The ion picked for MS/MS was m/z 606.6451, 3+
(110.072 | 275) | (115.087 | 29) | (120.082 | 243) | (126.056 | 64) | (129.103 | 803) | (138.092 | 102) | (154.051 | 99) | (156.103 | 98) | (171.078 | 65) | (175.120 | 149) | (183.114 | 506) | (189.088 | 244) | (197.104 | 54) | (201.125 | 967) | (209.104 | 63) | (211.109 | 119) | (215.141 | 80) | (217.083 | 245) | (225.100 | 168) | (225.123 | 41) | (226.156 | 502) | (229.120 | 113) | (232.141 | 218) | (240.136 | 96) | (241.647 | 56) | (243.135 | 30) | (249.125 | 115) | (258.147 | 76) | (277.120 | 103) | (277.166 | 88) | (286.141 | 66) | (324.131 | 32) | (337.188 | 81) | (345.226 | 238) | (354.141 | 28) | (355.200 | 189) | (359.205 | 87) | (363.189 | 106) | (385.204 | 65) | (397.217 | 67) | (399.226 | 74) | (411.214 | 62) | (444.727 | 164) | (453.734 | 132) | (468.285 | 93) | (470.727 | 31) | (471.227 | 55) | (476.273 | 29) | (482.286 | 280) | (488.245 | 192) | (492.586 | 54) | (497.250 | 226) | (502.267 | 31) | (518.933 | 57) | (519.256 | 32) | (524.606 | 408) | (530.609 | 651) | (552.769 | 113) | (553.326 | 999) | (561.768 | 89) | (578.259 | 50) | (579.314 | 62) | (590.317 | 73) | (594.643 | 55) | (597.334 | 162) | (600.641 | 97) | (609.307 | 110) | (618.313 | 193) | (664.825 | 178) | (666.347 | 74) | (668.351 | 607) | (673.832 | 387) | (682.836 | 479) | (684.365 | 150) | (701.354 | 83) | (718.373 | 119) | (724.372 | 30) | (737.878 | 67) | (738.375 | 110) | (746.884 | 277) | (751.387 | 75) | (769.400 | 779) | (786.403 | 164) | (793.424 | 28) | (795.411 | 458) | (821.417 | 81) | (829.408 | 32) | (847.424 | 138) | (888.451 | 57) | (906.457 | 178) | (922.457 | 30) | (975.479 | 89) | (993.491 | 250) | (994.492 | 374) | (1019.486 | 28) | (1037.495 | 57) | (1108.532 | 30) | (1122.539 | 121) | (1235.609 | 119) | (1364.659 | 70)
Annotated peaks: immonium H 110.072; y1 175.120; int ES-CO 189.088; int SH-CO 197.104; a2 201.125; int AH 209.104; b2-H2O 211.109; int EL-CO 215.141; int ES 217.083; int SH 225.100; int EL-H2O 225.123; int PK 226.156; b2 229.120; y2 232.141; int KE-H2O 240.136; y4 2+ 241.647; int EL 243.135; int KE 258.147; y5 2+ 277.166; int DAH 324.131; int PKE-H2O 337.188; y3 345.226; int ESH 354.141; int PKE 355.200; y7 2+ 385.204; y8-H2O 2+ 444.727; y8 2+ 453.734; int PKEL 468.285; y4 482.286; y9-H2O 2+ 488.245; y9 2+ 497.250; y14 3+ 530.609; y10-H2O 2+ 552.769; y5 553.326; y10 2+ 561.768; parent-H2O 3+ 600.641; y11-H2O 2+ 609.307; y11 2+ 618.313; y6 668.351; y12-H2O 2+ 673.832; y12 2+ 682.836; int PKELES 684.365; y13-H2O 2+ 737.878; y13-NH3 2+ 738.375; y13 2+ 746.884; y7-H2O 751.387; y7 769.400; y14-H2O 2+ 786.403; y14 2+ 795.411; y8-H2O 888.451; y8 906.457; y9-H2O 975.479; y9 993.491; y10 1122.539; y11 1235.609; y12 1364.659
Best candidate: Q[+0.9840]VPKELESHTDAHLGR
ID confidence: high
Modified residues: deamidation on Q1
Elemental formula: C77H124N24O27
Explained intensity: 70%
Species: Homo sapiens
Precursor neutral mass: 1816.913 Da
Residues whose order the peaks leave open: Q1-V2

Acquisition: Source species: Homo sapiens. The experiment used HCD for fragmentation.